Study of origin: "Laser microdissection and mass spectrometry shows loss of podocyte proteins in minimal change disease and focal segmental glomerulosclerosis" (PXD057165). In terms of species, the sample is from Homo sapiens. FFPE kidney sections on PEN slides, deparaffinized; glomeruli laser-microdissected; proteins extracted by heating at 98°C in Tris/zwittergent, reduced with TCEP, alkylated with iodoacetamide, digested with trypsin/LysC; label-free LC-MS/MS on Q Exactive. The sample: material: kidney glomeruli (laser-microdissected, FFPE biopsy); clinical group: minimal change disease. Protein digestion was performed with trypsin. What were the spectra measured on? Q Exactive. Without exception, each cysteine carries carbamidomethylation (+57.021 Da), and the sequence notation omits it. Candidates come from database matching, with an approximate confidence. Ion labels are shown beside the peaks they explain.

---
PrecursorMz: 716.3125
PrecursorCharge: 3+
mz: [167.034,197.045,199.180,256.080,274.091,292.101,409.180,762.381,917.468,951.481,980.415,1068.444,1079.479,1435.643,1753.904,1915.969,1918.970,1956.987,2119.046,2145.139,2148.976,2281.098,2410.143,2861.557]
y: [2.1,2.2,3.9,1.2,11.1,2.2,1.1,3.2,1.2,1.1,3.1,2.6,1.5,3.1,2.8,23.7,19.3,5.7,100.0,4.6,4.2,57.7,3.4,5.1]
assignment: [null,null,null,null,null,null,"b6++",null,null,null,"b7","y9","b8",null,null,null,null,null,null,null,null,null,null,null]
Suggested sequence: HRHPECYVCTDCGTNLK
Confidence: toss-up, 60%
Precursor neutral mass: 2145.916 Da